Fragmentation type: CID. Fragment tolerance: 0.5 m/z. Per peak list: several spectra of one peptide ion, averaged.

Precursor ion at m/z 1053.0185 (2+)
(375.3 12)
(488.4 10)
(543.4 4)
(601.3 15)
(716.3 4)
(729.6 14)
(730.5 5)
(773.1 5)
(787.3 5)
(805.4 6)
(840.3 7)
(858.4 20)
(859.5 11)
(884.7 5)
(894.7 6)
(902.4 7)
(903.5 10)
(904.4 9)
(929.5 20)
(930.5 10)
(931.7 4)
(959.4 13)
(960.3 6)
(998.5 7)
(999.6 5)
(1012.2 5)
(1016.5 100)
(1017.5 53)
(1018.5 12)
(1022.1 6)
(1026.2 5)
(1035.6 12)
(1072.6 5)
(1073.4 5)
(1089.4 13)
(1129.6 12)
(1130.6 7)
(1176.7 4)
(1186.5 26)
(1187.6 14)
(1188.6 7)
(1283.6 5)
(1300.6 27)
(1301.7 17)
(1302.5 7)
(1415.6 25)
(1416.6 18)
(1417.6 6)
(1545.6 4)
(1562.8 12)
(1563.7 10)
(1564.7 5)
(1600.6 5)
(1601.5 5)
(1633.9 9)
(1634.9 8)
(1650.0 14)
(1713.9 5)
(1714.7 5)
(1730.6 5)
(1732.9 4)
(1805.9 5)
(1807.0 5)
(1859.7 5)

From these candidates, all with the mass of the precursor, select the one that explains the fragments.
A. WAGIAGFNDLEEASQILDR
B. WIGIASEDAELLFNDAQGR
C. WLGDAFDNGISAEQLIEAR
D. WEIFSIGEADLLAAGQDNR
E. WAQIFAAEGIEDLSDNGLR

Choice C (WLGDAFDNGISAEQLIEAR).

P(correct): 0.99
Labelled peaks: y9 1016.5, y9 M+1 1017.5, y12 1300.6, y11 1186.5, y13 1415.6, y8 929.5, y7 858.4, y13 M+1 1416.6, y12 M+1 1301.7, y5 601.3, y6 729.6, y11 M+1 1187.6, b10 1089.4, b9-NH3 959.4, y10 1129.6, y14 1562.8, y3 375.3, y7 M+1 859.5, y17 2+ 903.5, y8 M+1 930.5, y14 M+1 1563.7, y4 488.4, y15 1633.9, y15 M+1 1634.9, b8-NH3 902.4, y7-H2O 840.3, y9-H2O 998.5, y10 M+1 1130.6, b7 805.4, b9-NH3 M+1 960.3, y6 M+1 730.5, b10-NH3 1072.6, y17 1805.9, b16-NH3 1713.9, b15-NH3 1600.6, b7-H2O 787.3, b17 1859.7, b15-NH3 M+1 1601.5, y12-NH3 1283.6, y17 M+1 1807.0, b11 1176.7, y14-NH3 1545.6, b5 543.4